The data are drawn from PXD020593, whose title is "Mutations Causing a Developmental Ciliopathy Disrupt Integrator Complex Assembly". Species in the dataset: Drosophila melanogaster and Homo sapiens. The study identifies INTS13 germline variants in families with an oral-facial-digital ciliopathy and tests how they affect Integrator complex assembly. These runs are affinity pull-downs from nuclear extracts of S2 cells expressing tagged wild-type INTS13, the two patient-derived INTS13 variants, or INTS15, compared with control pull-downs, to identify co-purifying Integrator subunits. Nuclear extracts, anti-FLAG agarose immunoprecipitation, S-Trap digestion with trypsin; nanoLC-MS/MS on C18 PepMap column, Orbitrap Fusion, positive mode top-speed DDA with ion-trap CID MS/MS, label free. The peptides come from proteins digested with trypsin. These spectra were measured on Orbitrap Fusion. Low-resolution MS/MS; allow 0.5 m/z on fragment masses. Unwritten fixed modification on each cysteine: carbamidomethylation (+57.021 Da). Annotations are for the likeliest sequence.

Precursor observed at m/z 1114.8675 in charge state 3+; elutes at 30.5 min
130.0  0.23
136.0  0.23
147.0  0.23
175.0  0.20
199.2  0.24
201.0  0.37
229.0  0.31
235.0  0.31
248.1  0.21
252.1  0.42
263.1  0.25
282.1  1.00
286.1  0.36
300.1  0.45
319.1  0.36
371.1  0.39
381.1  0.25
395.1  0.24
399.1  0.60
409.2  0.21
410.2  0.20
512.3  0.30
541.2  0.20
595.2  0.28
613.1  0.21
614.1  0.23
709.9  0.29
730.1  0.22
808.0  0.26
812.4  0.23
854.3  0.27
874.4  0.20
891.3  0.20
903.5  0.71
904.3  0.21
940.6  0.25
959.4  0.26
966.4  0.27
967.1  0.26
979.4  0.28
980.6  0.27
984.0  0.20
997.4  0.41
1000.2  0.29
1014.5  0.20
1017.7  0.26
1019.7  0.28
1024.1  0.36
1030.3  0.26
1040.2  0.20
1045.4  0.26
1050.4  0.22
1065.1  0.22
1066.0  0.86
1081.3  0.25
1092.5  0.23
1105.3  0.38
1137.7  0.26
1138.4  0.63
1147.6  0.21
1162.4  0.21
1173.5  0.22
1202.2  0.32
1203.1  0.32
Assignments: y1-NH3+ = 130.0, imm Y = 136.0, y1+ = 147.0, b2+ = 201.0, y2+ = 248.1, b3-H2O+ = 282.1, b3+ = 300.1, y3+ = 319.1, b4-H2O+ = 381.1, b4+ = 399.1, b5+ = 512.3, y8-NH3+ = 874.4, y8+ = 891.3, y17++ = 966.4, y18++ = 1024.1, b10-H2O+ = 1050.4, y19++ = 1081.3, y20++ = 1138.4, y21++ = 1202.2
Call: ISVVIQEAVEIDDYDSSDSDDRPTNFLATK (very likely)
Modifications: none
Formula: C143H224N36O56
Calculated monoisotopic mass: 3341.5787 Da
Error: +0.6 ppm
Share of listed intensity explained: 34%
Protein match: Integrator complex subunit 1 (IntS1, Q9W1C5)
Position in protein: 1255-1284
Precursor neutral mass: 3341.581 Da